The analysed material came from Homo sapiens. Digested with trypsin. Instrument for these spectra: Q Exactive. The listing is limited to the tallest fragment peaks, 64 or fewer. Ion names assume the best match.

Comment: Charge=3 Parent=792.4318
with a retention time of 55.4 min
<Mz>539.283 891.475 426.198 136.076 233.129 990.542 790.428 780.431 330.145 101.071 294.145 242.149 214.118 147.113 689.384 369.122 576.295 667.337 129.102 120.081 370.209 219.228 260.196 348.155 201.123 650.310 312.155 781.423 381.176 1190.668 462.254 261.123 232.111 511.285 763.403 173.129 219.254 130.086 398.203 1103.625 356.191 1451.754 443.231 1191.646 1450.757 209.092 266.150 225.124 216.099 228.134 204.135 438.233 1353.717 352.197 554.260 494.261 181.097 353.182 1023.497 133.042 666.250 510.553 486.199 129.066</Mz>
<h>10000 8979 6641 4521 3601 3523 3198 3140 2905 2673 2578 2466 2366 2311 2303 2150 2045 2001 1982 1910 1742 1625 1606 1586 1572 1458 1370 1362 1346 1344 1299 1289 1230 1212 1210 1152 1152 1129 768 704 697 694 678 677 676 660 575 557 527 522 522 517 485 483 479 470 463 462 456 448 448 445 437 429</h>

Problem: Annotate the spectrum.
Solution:
mz,ion
147.113,y1
260.196,y2
462.254,y4
576.295,y5
689.384,y6
790.428,y7
891.475,y8
990.542,y9
1103.625,y10
1190.668,y11
1353.717,y12
1450.757,y13
443.231,b4
129.102,y1-H2O
130.086,y1-NH3
312.155,b3-NH3
426.198,b4-NH3
539.283,b5-NH3
667.337,b6-NH3
780.431,b7-NH3
101.071,a1
173.129,internal-TV-CO
201.123,internal-TV
214.118,internal-VN
228.134,internal-NL
233.129,internal-PY-CO
242.149,internal-LQ
261.123,internal-PY
330.145,internal-PYS-H2O
348.155,internal-PYS
356.191,internal-NLQ
370.209,internal-QLQ
136.076,Y immonium
1451.754,y13 iso1

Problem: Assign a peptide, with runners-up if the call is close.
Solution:
1. QTVNLQLQPYSLVTTLNSDLK - secure, 99%

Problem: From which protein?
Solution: Apolipoprotein B-100 (APOB, P04114), residues 1782 to 1802.

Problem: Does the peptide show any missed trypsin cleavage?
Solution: None.